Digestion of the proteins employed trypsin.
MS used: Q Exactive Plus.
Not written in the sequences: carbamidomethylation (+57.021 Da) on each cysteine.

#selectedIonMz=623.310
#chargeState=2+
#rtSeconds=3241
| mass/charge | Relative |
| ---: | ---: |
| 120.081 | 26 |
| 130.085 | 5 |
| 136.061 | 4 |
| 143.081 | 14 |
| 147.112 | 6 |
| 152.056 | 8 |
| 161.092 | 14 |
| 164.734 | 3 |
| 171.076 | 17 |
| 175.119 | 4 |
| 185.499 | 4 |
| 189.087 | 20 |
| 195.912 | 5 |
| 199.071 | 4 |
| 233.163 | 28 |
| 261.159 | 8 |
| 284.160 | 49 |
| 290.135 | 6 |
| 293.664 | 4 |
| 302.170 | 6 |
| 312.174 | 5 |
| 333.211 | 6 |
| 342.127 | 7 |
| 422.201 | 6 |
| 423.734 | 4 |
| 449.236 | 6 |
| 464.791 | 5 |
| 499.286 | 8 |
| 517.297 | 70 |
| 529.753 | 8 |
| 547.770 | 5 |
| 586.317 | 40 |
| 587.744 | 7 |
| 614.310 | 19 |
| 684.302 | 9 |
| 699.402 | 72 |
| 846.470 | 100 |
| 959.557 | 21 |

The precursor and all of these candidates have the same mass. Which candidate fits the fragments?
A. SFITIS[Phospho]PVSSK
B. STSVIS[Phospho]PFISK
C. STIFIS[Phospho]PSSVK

C
Matched b and y ions: 4 for A, 2 for B and 7 for C.

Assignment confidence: confident, 99%
Assignments:
120.081,imm(F)
130.085,y1-NH3
147.112,y1
161.092,a2
171.076,b2-H2O
189.087,b2
233.163,internal IF-CO
261.159,internal IF
284.160,b3-H2O
293.664,y6-H3PO4++
302.170,b3
333.211,y3
423.734,y8-H3PO4++
449.236,b4
499.286,y5-H2O
517.297,y5
586.317,y6-H3PO4
614.310,precursor-H2O++
684.302,y6
699.402,y7-H3PO4
846.470,y8-H3PO4
959.557,y9-H3PO4